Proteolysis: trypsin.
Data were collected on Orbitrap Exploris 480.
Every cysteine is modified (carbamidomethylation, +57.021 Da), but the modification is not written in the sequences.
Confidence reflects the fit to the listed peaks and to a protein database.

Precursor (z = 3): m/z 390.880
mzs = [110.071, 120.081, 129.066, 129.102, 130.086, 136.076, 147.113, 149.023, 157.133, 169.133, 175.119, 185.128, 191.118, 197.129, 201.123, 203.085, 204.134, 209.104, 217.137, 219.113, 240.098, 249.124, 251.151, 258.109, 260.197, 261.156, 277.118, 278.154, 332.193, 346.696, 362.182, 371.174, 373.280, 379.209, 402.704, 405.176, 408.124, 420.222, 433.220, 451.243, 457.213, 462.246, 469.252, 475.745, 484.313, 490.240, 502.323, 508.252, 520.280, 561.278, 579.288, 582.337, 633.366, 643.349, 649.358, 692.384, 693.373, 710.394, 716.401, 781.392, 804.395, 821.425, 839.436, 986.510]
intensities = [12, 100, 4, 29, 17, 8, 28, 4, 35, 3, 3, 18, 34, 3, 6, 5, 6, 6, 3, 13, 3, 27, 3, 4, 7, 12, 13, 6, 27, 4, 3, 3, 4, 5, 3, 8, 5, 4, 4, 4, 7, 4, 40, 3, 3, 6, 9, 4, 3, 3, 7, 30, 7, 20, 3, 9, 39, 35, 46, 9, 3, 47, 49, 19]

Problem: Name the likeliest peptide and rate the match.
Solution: LAFEQLHAGGK (very high, 99%)

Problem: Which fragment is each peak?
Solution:
120.081 → imm(F)
839.436 → b7
821.425 → b7-H2O
469.252 → y5
693.373 → y7-NH3
157.133 → a2
710.394 → y7
191.118 → int. AF-CO
582.337 → y6
129.102 → y1-H2O
147.113 → y1
249.124 → int. FE-CO
332.193 → b3
986.510 → y9
185.128 → b2
130.086 → y1-NH3
219.113 → int. AF
277.118 → int. FE
110.071 → imm(H)
261.156 → y3
405.176 → int. FEQ
209.104 → int. HA
204.134 → y2
379.209 → int. QLH
258.109 → int. EQ
508.252 → int. EQLH
129.066 → int. AG
420.222 → b7++
475.745 → b9-NH3++
240.098 → int. EQ-H2O
251.151 → int. LH